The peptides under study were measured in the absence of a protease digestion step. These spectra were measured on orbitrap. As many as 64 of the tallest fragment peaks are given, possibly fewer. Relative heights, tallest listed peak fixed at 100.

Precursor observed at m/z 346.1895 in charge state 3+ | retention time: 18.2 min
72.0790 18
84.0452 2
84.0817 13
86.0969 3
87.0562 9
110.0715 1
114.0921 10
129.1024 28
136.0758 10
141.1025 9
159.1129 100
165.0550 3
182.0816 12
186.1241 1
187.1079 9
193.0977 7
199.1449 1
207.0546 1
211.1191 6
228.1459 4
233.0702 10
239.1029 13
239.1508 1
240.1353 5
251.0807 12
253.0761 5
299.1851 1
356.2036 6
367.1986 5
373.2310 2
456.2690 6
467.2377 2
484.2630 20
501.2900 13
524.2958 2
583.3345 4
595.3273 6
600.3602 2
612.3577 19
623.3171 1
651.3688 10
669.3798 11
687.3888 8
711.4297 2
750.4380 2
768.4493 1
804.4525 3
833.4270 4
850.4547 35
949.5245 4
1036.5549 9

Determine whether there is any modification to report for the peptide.
Nope.

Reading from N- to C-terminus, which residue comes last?
Y = tyrosine.

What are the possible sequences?
SVARAGQKGY (0.99)

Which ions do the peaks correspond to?
72.0790 Imm-V, 84.0452 Imm-Q-NH3, 84.0817 Imm-K-NH3, 136.0758 Imm-Y, 159.1129 a2, 182.0816 y1, 186.1241 int(KG), 187.1079 b2, 228.1459 int(AR), 239.1029 y2, 240.1353 b3-H2O, 299.1851 int(ARA), 356.2036 int(ARAG), 367.1986 y3, 524.2958 b6-H2O, 623.3171 y6, 833.4270 y8-NH3, 850.4547 y8, 949.5245 y9, 1036.5549 prec

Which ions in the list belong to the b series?
b2.

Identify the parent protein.
Large ribosomal subunit protein uL3 (RPL3, P39023), residues 265 to 274.